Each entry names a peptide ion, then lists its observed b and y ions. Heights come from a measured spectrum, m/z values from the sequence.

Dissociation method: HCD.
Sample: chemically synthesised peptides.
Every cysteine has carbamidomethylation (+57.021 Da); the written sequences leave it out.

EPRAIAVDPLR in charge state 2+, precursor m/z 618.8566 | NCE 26
175.119 3 y1
385.256 49 y3
505.809 1 y9++
554.335 100 y10++
852.457 20 b8

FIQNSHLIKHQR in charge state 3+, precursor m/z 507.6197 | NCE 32
175.119 13 y1
220.622 4 y3++
261.160 16 b2
303.178 11 y2
389.218 4 b3
397.753 4 y6++
440.236 31 y3
466.283 20 y7++
509.799 18 y8++
566.820 49 y9++
568.331 38 y4
630.850 100 y10++
681.415 35 y5
687.392 49 y11++
727.352 2 b6
794.500 24 y6
931.558 9 y7
1018.590 7 y8
1132.633 4 y9

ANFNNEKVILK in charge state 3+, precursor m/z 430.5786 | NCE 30
147.113 100 y1
186.087 39 b2
260.197 63 y2
373.281 29 y3
422.269 19 y7++
447.199 3 b4
472.349 25 y4
479.290 46 y8++
552.824 65 y9++
600.444 16 y5
609.846 25 y10++
729.487 16 y6
843.530 29 y7
957.573 18 y8

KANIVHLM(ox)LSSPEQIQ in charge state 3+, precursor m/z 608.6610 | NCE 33
147.076 100 y1
200.139 2 b2
260.160 28 y2
388.742 1 b7++
427.266 3 b4
462.260 6 b8++
518.802 6 b9++
526.335 4 b5
562.318 4 b10++
605.834 17 b11++
654.361 2 b12++
663.394 3 b6
718.882 11 b13++
776.478 3 b7
782.911 9 b14++
839.453 2 b15++
923.513 2 b8
1036.597 2 b9
1123.629 2 b10
1210.661 4 b11

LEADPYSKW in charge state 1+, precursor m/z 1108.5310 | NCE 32
243.134 17 b2
314.171 6 b3
333.192 23 y2
420.224 15 y3
429.198 24 b4
526.251 9 b5
680.340 100 y5
689.314 14 b6
776.346 16 b7
904.441 18 b8

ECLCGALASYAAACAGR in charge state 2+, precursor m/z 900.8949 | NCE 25
232.140 7 y2
290.081 19 b2
303.178 4 y3
403.165 15 b3
463.208 21 y4
534.245 26 y5
563.195 10 b4
605.282 31 y6
620.217 3 b5
676.320 38 y7
691.254 20 b6
756.358 10 y15++
804.338 29 b7
839.383 33 y8
875.375 22 b8
926.415 90 y9
962.407 9 b9
997.452 100 y10
1110.536 66 y11
1181.573 13 y12
1238.595 45 y13
1398.625 21 y14
1511.709 4 y15

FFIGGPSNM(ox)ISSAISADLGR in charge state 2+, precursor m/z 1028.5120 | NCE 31
175.119 7 y1
232.140 13 y2
295.144 47 b2
345.224 50 y3
460.251 12 y4
531.289 12 y5
618.321 49 y6
619.324 11 b6
731.405 27 y7
767.880 31 y15++
796.391 10 y16++
802.442 22 y8
824.902 6 y17++
881.444 9 y18++
889.474 37 y9
976.506 100 y10
1089.590 38 y11
1236.625 13 y12
1350.668 9 y13
1437.700 6 y14
1534.753 11 y15
1591.774 9 y16
1648.796 12 y17

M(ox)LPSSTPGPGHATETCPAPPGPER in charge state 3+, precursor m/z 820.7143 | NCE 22
261.127 21 b2
326.674 3 y6++
410.719 3 y8++
445.212 1 b4
633.291 2 b6
652.341 6 y6
740.840 1 b15++
904.901 4 b18++
914.426 21 y18++
964.950 4 y19++
1008.466 4 y20++
1051.982 4 y21++
1100.508 100 y22++

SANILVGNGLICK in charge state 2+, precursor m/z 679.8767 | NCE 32
147.113 8 y1
159.076 18 b2
273.119 81 b3
307.143 57 y2
386.203 50 b4
420.228 29 y3
499.287 18 b5
533.312 4 y4
590.333 14 y5
598.356 5 b6
655.377 3 b7
704.376 12 y6
761.397 100 y7
826.442 2 b9
860.466 96 y8
973.550 86 y9
1086.634 11 y10
1200.677 2 y11

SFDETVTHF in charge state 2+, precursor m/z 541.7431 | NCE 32
166.086 33 y1
235.108 36 b2
303.145 45 y2
350.135 17 b3
404.193 40 y3
503.261 11 y4
604.309 27 y5
733.352 23 y6
848.378 100 y7

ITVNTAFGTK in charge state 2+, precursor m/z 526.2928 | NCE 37
147.113 13 y1
215.139 57 b2
248.160 13 y2
305.182 55 y3
419.227 1 y8++
452.250 83 y4
523.287 41 y5
624.335 46 y6
738.378 100 y7
837.446 87 y8
938.494 61 y9